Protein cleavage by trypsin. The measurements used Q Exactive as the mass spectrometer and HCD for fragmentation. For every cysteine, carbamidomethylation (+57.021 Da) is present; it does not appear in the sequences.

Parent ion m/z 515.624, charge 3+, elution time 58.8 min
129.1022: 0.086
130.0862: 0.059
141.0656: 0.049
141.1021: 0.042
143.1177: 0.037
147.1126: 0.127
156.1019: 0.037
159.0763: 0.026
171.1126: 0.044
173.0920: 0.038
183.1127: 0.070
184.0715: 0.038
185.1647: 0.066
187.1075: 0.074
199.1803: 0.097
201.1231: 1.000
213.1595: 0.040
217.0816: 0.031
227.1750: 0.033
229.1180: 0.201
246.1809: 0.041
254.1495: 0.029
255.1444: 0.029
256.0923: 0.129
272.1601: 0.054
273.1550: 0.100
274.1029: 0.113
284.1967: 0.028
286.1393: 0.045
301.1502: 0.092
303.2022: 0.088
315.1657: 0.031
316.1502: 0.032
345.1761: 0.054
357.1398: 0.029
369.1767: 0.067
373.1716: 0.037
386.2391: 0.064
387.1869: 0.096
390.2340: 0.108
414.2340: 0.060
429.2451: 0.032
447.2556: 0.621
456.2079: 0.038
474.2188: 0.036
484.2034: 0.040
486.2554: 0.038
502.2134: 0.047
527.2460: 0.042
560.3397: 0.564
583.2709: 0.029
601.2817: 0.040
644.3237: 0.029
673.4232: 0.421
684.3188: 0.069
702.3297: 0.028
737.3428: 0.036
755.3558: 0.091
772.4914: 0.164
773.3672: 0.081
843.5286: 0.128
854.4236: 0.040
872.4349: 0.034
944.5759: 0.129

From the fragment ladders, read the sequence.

Since the precursor at m/z 515.624 has charge 3+, its neutral mass is 1543.850 Da.

y-ion series, C-terminus onward, starting at 19.018 (water plus a proton):
y1 147.1126: +128.0948 = K
y2 246.1809: +99.0683 = V
y3 303.2022: +57.0213 = G
y4 390.2340: +87.0318 = S
y5 447.2556: +57.0216 = G
y6 560.3397: +113.0841 = L/I
y7 673.4232: +113.0835 = L/I
y8 772.4914: +99.0682 = V
y9 843.5286: +71.0372 = A
y10 944.5759: +101.0473 = T
From the final y ion to the full peptide (MH+): 600.28 = an unread stretch

The b series is read from the N-terminus and starts from a proton (1.007):
b2 229.1180: +228.1107 = a gap that could be D + L/I, or E + V, or M + P
b3 286.1393: +57.0213 = G
b4 387.1869: +101.0476 = T
b5 502.2134: +115.0265 = D
b6 601.2817: +99.0683 = V
b7 702.3297: +101.0480 = T
b8 773.3672: +71.0375 = A
b9 872.4349: +99.0677 = V

What the steps support is [gap 228.1107]GTDVTAVLLGSGVK; they leave the rest open. I and L are not distinguished.

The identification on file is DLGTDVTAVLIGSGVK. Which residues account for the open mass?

- DL: calculated 228.111, observed 228.1107
Peptide mass: 1543.846 Da (calculated).

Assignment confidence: confident
Explained peaks: 147.1126 -> y1, 246.1809 -> y2, 303.2022 -> y3, 390.2340 -> y4, 447.2556 -> y5, 560.3397 -> y6, 673.4232 -> y7, 772.4914 -> y8, 843.5286 -> y9, 944.5759 -> y10, 229.1180 -> b2, 286.1393 -> b3, 387.1869 -> b4, 502.2134 -> b5, 601.2817 -> b6, 702.3297 -> b7, 773.3672 -> b8, 872.4349 -> b9, 129.1022 -> y1-H2O, 130.0862 -> y1-NH3, 187.1075 -> y4-NH3^2, 429.2451 -> y5-H2O, 272.1601 -> y6-NH3^2, 369.1767 -> b4-H2O, 484.2034 -> b5-H2O, 583.2709 -> b6-H2O, 684.3188 -> b7-H2O, 755.3558 -> b8-H2O, 854.4236 -> b9-H2O, 201.1231 -> a2, 474.2188 -> a5, 141.0656 -> internal GT-H2O, 143.1177 -> internal LG-CO, 159.0763 -> internal GT, 171.1126 -> internal LG, 173.0920 -> internal TA, 185.1647 -> internal VL-CO, 199.1803 -> internal LI-CO, 213.1595 -> internal VL, 217.0816 -> internal TD, 227.1750 -> internal LI, 256.0923 -> internal GTD-H2O, 274.1029 -> internal GTD, 284.1967 -> internal AVL, 301.1502 -> internal GSGV, 315.1657 -> internal IGSG, 316.1502 -> internal TDV, 373.1716 -> internal GTDV